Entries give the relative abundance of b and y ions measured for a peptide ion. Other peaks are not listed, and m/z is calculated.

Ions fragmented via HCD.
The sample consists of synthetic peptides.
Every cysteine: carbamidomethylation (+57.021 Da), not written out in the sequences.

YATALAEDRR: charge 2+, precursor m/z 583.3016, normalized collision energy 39
* 175.119 : 999 (y1)
* 235.108 : 390 (b2)
* 331.220 : 390 (y2)
* 336.155 : 200 (b3)
* 380.209 : 80 (y6^2)
* 407.193 : 80 (b4)
* 415.728 : 100 (y7^2)
* 446.247 : 50 (y3)
* 466.251 : 170 (y8^2)
* 501.770 : 110 (y9^2)
* 646.327 : 60 (y5)

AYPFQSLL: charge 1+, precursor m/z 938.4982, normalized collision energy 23
* 235.108 : 20 (b2)
* 332.160 : 20 (b3)
* 460.277 : 60 (y4)
* 479.229 : 30 (b4)
* 607.287 : 140 (b5)
* 694.320 : 140 (b6)
* 704.398 : 999 (y6)
* 807.404 : 330 (b7)

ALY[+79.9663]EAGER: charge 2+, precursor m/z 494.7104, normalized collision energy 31
* 175.119 : 80 (y1)
* 185.128 : 170 (b2)
* 304.162 : 20 (y2)
* 361.183 : 150 (y3)
* 428.158 : 120 (b3)
* 432.220 : 250 (y4)
* 459.192 : 320 (y7^2)
* 557.201 : 40 (b4)
* 561.263 : 320 (y5)
* 804.292 : 999 (y6)
* 917.376 : 50 (y7)

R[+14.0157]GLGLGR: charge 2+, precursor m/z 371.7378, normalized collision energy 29
* 175.119 : 569 (y1)
* 232.140 : 80 (y2)
* 341.230 : 80 (b3)
* 345.224 : 20 (y3)
* 398.251 : 490 (b4)
* 402.246 : 280 (y4)
* 511.335 : 500 (b5)
* 515.330 : 290 (y5)
* 568.357 : 529 (b6)
* 572.352 : 999 (y6)

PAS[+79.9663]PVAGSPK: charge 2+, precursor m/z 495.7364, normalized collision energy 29
* 147.113 : 40 (y1)
* 169.097 : 320 (b2)
* 244.166 : 380 (y2)
* 328.192 : 180 (y7^2)
* 331.198 : 70 (y3)
* 336.096 : 669 (b3)
* 388.219 : 150 (y4)
* 459.256 : 350 (y5)
* 532.217 : 60 (b5)
* 558.325 : 160 (y6)
* 655.377 : 999 (y7)
* 747.307 : 20 (b8)
* 822.376 : 180 (y8)
* 893.413 : 190 (y9)

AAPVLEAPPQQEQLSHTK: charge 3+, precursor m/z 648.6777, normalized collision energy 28
* 143.081 : 30 (b2)
* 147.113 : 10 (y1)
* 240.134 : 50 (b3)
* 248.160 : 40 (y2)
* 339.203 : 50 (b4)
* 385.219 : 20 (y3)
* 452.287 : 30 (b5)
* 472.251 : 60 (y4)
* 485.751 : 20 (y8^2)
* 581.329 : 30 (b6)
* 585.336 : 40 (y5)
* 598.307 : 50 (y10^2)
* 646.833 : 999 (y11^2)
* 652.366 : 10 (b7)
* 682.352 : 280 (y12^2)
* 713.394 : 60 (y6)
* 746.873 : 130 (y13^2)
* 803.415 : 470 (y14^2)
* 842.437 : 90 (y7)
* 852.949 : 80 (y15^2)
* 901.476 : 70 (y16^2)
* 970.495 : 80 (y8)
* 1098.554 : 20 (y9)
* 1195.607 : 60 (y10)
* 1292.659 : 60 (y11)

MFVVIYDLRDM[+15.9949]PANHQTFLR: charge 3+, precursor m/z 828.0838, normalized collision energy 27
* 279.116 : 999 (b2)
* 378.185 : 687 (b3)
* 477.253 : 312 (b4)
* 590.337 : 125 (b5)
* 615.806 : 62 (y10^2)
* 801.437 : 250 (y6)
* 807.912 : 250 (y13^2)
* 865.426 : 125 (y14^2)
* 915.480 : 312 (y7)
* 946.957 : 624 (y15^2)
* 1003.499 : 687 (y16^2)
* 1053.033 : 624 (y17^2)
* 1102.568 : 375 (y18^2)
* 1176.102 : 62 (y19^2)

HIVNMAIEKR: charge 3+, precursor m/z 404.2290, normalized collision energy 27
* 152.111 : 20 (y2^2)
* 175.119 : 200 (y1)
* 216.632 : 20 (y3^2)
* 232.634 : 20 (b4^2)
* 251.150 : 240 (b2)
* 273.174 : 140 (y4^2)
* 298.155 : 40 (b5^2)
* 303.214 : 400 (y2)
* 308.692 : 90 (y5^2)
* 333.673 : 60 (b6^2)
* 350.219 : 100 (b3)
* 374.213 : 40 (y6^2)
* 431.234 : 60 (y7^2)
* 432.257 : 659 (y3)
* 464.262 : 959 (b4)
* 480.768 : 180 (y8^2)
* 537.310 : 100 (y9^2)
* 545.341 : 999 (y4)
* 595.302 : 599 (b5)
* 616.378 : 460 (y5)
* 666.339 : 270 (b6)
* 747.418 : 70 (y6)
* 861.461 : 60 (y7)
* 908.466 : 10 (b8)
* 960.530 : 10 (y8)

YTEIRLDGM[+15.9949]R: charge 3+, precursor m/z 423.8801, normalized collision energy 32
* 175.119 : 242 (y1)
* 265.118 : 91 (b2)
* 379.176 : 212 (y3)
* 382.198 : 61 (y6^2)
* 438.740 : 575 (y7^2)
* 503.261 : 575 (y8^2)
* 553.785 : 999 (y9^2)
* 607.287 : 61 (y5)

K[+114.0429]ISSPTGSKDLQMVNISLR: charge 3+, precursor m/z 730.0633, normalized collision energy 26
* 175.119 : 30 (y1)
* 356.229 : 200 (b2)
* 375.235 : 30 (y3)
* 443.261 : 40 (b3)
* 530.293 : 70 (b4)
* 558.288 : 30 (b10^2)
* 602.362 : 80 (y5)
* 614.830 : 60 (b11^2)
* 678.859 : 80 (b12^2)
* 701.430 : 80 (y6)
* 702.387 : 30 (y12^2)
* 728.394 : 40 (b6)
* 744.380 : 40 (b13^2)
* 793.914 : 50 (b14^2)
* 829.948 : 340 (y15^2)
* 832.471 : 130 (y7)
* 873.464 : 210 (y16^2)
* 916.980 : 999 (y17^2)
* 960.530 : 100 (y8)
* 973.522 : 120 (y18^2)
* 1188.641 : 60 (y10)

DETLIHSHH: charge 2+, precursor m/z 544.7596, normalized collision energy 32
* 156.077 : 999 (y1)
* 245.077 : 100 (b2)
* 259.117 : 10 (y4^2)
* 293.136 : 20 (y2)
* 315.659 : 20 (y5^2)
* 346.124 : 80 (b3)
* 372.201 : 10 (y6^2)
* 380.168 : 50 (y3)
* 422.725 : 50 (y7^2)
* 459.209 : 30 (b4)
* 517.227 : 90 (y4)
* 630.311 : 60 (y5)
* 709.352 : 20 (b6)
* 743.395 : 30 (y6)
* 796.384 : 10 (b7)
* 844.442 : 50 (y7)

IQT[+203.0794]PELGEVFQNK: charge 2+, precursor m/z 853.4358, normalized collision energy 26
* 147.113 : 20 (y1)
* 242.150 : 709 (b2)
* 261.156 : 60 (y2)
* 389.214 : 40 (y3)
* 536.283 : 110 (y4)
* 546.277 : 30 (b3)
* 580.801 : 250 (y10^2)
* 635.351 : 80 (y5)
* 764.394 : 40 (y6)
* 821.415 : 190 (y7)
* 934.499 : 80 (y8)
* 1063.542 : 40 (y9)
* 1160.595 : 999 (y10)
* 1464.722 : 20 (y11)

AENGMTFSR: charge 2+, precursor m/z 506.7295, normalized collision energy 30
* 175.119 : 180 (y1)
* 201.087 : 420 (b2)
* 262.151 : 110 (y2)
* 315.130 : 30 (b3)
* 372.151 : 40 (b4)
* 409.219 : 250 (y3)
* 510.267 : 569 (y4)
* 641.308 : 180 (y5)
* 698.329 : 460 (y6)
* 812.372 : 999 (y7)
* 941.415 : 40 (y8)